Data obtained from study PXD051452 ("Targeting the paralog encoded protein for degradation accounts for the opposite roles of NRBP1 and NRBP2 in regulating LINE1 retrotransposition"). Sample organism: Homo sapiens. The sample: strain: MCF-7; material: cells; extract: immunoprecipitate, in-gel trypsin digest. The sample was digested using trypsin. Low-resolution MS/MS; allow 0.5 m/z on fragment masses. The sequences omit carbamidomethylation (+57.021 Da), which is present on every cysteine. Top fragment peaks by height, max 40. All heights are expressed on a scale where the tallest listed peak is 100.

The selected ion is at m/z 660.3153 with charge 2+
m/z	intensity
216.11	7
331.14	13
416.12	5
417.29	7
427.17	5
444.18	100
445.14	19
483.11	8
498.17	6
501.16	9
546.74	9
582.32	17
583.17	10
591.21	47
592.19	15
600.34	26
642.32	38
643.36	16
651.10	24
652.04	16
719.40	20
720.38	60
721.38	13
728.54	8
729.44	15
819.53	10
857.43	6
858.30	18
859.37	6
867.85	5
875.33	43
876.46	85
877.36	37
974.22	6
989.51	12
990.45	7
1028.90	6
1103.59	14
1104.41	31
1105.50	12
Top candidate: unassigned
Observed mass: 1318.616 Da